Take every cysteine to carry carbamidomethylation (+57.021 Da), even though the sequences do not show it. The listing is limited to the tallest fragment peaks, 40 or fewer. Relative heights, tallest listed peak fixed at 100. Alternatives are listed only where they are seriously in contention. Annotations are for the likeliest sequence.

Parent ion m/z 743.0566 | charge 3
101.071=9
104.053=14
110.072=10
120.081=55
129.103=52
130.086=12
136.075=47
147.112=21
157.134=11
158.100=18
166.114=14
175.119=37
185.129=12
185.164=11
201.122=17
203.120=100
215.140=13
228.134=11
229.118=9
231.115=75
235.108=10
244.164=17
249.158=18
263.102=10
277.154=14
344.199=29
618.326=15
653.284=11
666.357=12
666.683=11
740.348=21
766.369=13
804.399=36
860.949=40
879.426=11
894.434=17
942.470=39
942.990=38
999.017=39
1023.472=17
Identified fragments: immonium Q 101.071 | immonium M 104.053 | immonium Y 136.075 | y2(2+) 166.114 | y1 175.119 | a2 203.120 | b2 231.115 | LY-CO internal 249.158 | LY internal 277.154 | b3 344.199 | y9(2+) 618.326 | y11(2+) 740.348 | y12(2+) 804.399 | y13(2+) 860.949 | y14(2+) 942.470 | y15(2+) 999.017
Shortlist:
  MVLYLKEDQLEYLEERR [99%]
Modified residues: none; Chemical formula: C99H159N25O31S; Theoretical neutral mass: 2226.1355 Da; Precursor mass error: +5.6 ppm; Share of listed intensity explained: 57%; Cleavages seen: 8 of 16; Neutral mass: 2226.148 Da

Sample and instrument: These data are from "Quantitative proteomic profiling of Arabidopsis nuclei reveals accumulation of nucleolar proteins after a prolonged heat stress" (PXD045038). The material is from Arabidopsis thaliana. Proteins were cut into peptides with trypsin. Run on Q Exactive Plus.